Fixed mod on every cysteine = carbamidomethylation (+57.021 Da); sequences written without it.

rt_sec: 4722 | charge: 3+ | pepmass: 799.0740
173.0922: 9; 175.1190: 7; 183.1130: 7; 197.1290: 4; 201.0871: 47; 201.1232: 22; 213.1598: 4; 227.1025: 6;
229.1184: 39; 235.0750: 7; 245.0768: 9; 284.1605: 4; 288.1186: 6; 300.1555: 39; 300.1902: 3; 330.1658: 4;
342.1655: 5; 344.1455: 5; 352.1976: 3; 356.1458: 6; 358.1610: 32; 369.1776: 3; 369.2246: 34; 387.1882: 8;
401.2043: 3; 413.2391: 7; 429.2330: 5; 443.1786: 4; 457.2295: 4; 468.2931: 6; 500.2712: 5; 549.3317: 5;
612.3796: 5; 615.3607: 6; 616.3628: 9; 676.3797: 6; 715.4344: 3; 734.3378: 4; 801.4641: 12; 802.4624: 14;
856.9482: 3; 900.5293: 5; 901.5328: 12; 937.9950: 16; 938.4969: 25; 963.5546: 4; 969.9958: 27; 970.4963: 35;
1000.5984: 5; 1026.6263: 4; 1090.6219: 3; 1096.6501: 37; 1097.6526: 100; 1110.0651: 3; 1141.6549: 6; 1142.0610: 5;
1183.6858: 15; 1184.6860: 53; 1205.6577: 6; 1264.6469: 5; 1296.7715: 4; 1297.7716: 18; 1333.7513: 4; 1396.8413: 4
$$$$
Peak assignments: {"y1": 175.1190, "a2": 201.1232, "b2": 229.1184, "a3": 330.1658, "b3": 358.1610, "a4": 429.2330, "b4": 457.2295, "y5-CH4SO": 612.3796, "y5": 676.3797, "y14++": 856.9482, "y16-CH4SO++": 937.9950, "y16-CH4SO++ isotope": 938.4969, "y16++": 969.9958, "y16++ isotope": 970.4963, "y9-CH4SO": 1026.6263, "y9": 1090.6219, "y10-CH4SO": 1141.6549, "y10": 1205.6577, "y11": 1333.7513}
Best match: LDEVPEESYKDSTLIM(ox)QLLR (90%)
Modified residues: oxidation on M16; Elemental formula: C104H171N25O37S; Theoretical neutral mass: 2394.1988 Da; Bond coverage: 9 of 19; Protein's organism: Entamoeba histolytica; Precursor neutral mass: 2394.200 Da; Order not fixed by the main ion series: L1-D2, P5-E6, E7-Y9, S12-I15, M16-L19

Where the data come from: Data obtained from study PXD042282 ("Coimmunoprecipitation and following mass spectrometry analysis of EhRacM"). The sample originates from Entamoeba histolytica HM-1:IMSS. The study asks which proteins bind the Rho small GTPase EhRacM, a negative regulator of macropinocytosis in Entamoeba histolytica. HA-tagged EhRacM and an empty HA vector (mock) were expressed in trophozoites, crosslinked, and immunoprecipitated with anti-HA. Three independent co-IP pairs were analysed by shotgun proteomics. Recorded for this sample: strain: HM-1:IMSS; material: trophozoites; genotype: HA-EhRacM overexpression; treatment: DSP crosslinking; medium: BIS medium; extract: anti-HA co-immunoprecipitation eluate. Proteolysis was carried out with trypsin. The peptides were measured on Orbitrap Fusion Lumos.